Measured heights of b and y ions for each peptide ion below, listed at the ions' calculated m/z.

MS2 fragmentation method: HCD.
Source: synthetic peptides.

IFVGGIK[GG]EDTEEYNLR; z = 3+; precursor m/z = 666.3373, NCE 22
• x 175.119 height 0.020 label y1
• x 261.160 height 0.500 label b2
• x 288.203 height 0.020 label y2
• x 360.228 height 0.070 label b3
• x 402.246 height 0.030 label y3
• x 417.250 height 0.020 label b4
• x 462.725 height 0.020 label y7^2
• x 474.271 height 0.020 label b5
• x 537.285 height 0.010 label b9^2
• x 565.309 height 0.070 label y4
• x 587.355 height 0.020 label b6
• x 694.352 height 0.090 label y5
• x 705.828 height 0.130 label y10^2
• x 716.851 height 0.010 label b12^2
• x 762.370 height 0.050 label y11^2
• x 790.881 height 0.110 label y12^2
• x 819.392 height 0.520 label y13^2
• x 823.394 height 0.050 label y6
• x 829.493 height 0.010 label b7
• x 868.926 height 1.000 label y14^2
• x 924.442 height 0.040 label y7
• x 942.460 height 0.170 label y15^2
• x 1039.469 height 0.040 label y8
• x 1168.512 height 0.050 label y9
• x 1410.650 height 0.010 label y10

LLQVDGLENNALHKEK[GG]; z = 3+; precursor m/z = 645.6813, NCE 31
• x 227.175 height 0.380 label b2
• x 261.156 height 0.210 label y1
• x 328.180 height 0.030 label y4^2
• x 355.234 height 0.320 label b3
• x 384.722 height 0.020 label y5^2
• x 390.198 height 0.090 label y2
• x 420.240 height 0.020 label y6^2
• x 454.302 height 0.030 label b4
• x 477.262 height 0.030 label y7^2
• x 518.293 height 0.300 label y3
• x 534.283 height 0.130 label y8^2
• x 598.805 height 0.330 label y9^2
• x 655.352 height 0.510 label y4
• x 683.857 height 0.600 label y11^2
• x 741.371 height 1.000 label y12^2
• x 768.436 height 0.160 label y5
• x 790.905 height 1.000 label y13^2
• x 839.473 height 0.120 label y6
• x 854.934 height 0.520 label y14^2
• x 911.476 height 0.140 label y15^2
• x 953.516 height 0.090 label y7
• x 1067.559 height 0.140 label y8
• x 1196.602 height 0.120 label y9
• x 1366.707 height 0.020 label y11
• x 1481.734 height 0.040 label y12

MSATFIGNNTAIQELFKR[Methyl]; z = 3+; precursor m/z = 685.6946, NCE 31
• x 189.135 height 0.110 label y1
• x 219.080 height 0.170 label b2
• x 290.117 height 0.070 label b3
• x 317.230 height 0.030 label y2
• x 391.165 height 0.090 label b4
• x 464.298 height 0.050 label y3
• x 474.287 height 0.020 label y7^2
• x 509.806 height 0.020 label y8^2
• x 560.330 height 0.030 label y9^2
• x 577.382 height 0.060 label y4
• x 617.351 height 0.120 label y10^2
• x 674.373 height 0.140 label y11^2
• x 702.883 height 1.000 label y12^2
• x 706.425 height 0.150 label y5
• x 759.425 height 0.740 label y13^2
• x 832.960 height 0.460 label y14^2
• x 834.483 height 0.310 label y6
• x 883.483 height 0.310 label y15^2
• x 919.002 height 0.180 label y16^2
• x 947.567 height 0.260 label y7
• x 962.518 height 0.230 label y17^2
• x 1018.604 height 0.250 label y8
• x 1119.652 height 0.120 label y9
• x 1233.695 height 0.070 label y10
• x 1347.738 height 0.060 label y11
• x 1404.759 height 0.170 label y12

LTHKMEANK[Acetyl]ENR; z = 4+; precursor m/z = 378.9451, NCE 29
• x 175.119 height 0.290 label y1
• x 215.139 height 0.140 label b2
• x 289.162 height 1.000 label y2
• x 294.659 height 0.100 label y4^2
• x 352.198 height 0.070 label b3
• x 406.210 height 0.130 label b7^2
• x 418.204 height 0.560 label y3
• x 433.547 height 0.020 label y10^3
• x 463.232 height 0.150 label b8^2
• x 467.230 height 0.040 label y11^3
• x 480.293 height 0.020 label b4
• x 548.284 height 0.040 label b9^2
• x 581.288 height 0.020 label y9^2
• x 588.310 height 0.130 label y4
• x 611.333 height 0.020 label b5
• x 740.376 height 0.060 label b6
• x 811.413 height 0.110 label b7
• x 925.456 height 0.020 label b8

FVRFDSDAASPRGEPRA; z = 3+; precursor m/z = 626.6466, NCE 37
• x 247.144 height 0.070 label b2
• x 343.209 height 1.000 label y3
• x 403.245 height 0.080 label b3
• x 434.203 height 0.090 label b7^2
• x 470.752 height 0.150 label y9^2
• x 506.270 height 0.490 label y10^2
• x 529.273 height 0.110 label y5
• x 607.300 height 0.170 label y12^2
• x 665.341 height 0.230 label b5
• x 703.844 height 0.060 label b13^2
• x 738.347 height 0.160 label y14^2
• x 768.365 height 0.630 label b14^2
• x 867.400 height 0.550 label b7
• x 938.437 height 0.170 label b8
• x 1009.474 height 0.100 label b9
• x 1096.506 height 0.060 label b10